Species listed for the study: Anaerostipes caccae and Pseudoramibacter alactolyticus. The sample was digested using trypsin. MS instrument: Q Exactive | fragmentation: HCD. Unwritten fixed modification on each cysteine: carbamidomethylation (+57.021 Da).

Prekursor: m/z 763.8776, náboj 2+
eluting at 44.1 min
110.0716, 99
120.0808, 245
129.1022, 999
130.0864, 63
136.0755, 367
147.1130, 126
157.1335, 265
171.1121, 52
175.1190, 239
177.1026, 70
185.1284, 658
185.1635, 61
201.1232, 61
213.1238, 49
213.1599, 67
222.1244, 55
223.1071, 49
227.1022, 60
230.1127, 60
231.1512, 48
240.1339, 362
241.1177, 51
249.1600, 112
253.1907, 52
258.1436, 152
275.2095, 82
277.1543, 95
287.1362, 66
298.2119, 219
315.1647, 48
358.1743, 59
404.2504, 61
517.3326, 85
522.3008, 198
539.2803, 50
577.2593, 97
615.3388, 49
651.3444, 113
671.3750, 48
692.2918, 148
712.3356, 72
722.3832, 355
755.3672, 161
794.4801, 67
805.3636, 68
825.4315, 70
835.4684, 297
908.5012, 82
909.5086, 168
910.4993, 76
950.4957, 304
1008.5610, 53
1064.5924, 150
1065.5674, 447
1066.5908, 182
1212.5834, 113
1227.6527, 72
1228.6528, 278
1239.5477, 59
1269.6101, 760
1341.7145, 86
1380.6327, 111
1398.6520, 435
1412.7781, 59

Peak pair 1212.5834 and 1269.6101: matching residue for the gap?
They sit 57.0267 apart, and that matches glycine (G) (residue mass 57.0215).

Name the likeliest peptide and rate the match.
KEGFDDIAESFIR (confidence 99%)

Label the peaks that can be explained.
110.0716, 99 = ?
120.0808, 245 = immonium F
129.1022, 999 = ?
130.0864, 63 = ?
136.0755, 367 = ?
147.1130, 126 = ?
157.1335, 265 = ?
171.1121, 52 = ?
175.1190, 239 = y1
177.1026, 70 = ?
185.1284, 658 = ?
185.1635, 61 = ?
201.1232, 61 = ?
213.1238, 49 = ?
213.1599, 67 = ?
222.1244, 55 = ?
223.1071, 49 = ?
227.1022, 60 = ?
230.1127, 60 = ?
231.1512, 48 = ?
240.1339, 362 = b2-18
241.1177, 51 = b2-17
249.1600, 112 = ?
253.1907, 52 = ?
258.1436, 152 = b2
275.2095, 82 = ?
277.1543, 95 = ?
287.1362, 66 = ?
298.2119, 219 = ?
315.1647, 48 = b3
358.1743, 59 = ?
404.2504, 61 = ?
517.3326, 85 = ?
522.3008, 198 = y4
539.2803, 50 = ?
577.2593, 97 = b5
615.3388, 49 = ?
651.3444, 113 = y5
671.3750, 48 = ?
692.2918, 148 = b6
712.3356, 72 = ?
722.3832, 355 = y6
755.3672, 161 = precursor-17^2
794.4801, 67 = ?
805.3636, 68 = b7
825.4315, 70 = ?
835.4684, 297 = y7
908.5012, 82 = ?
909.5086, 168 = ?
910.4993, 76 = ?
950.4957, 304 = y8
1008.5610, 53 = ?
1064.5924, 150 = ?
1065.5674, 447 = ?
1066.5908, 182 = ?
1212.5834, 113 = y10
1227.6527, 72 = ?
1228.6528, 278 = ?
1239.5477, 59 = b11
1269.6101, 760 = y11
1341.7145, 86 = ?
1380.6327, 111 = y12-18
1398.6520, 435 = y12
1412.7781, 59 = ?
Further peaks fit a co-eluting peptide: IALYGVDYLIEKK (2+), giving y1 147.1130, b2 185.1284, y2 275.2095, b3 298.2119, y3 404.2504, y4 517.3326, y7 908.5012, y9 1064.5924, y10 1227.6527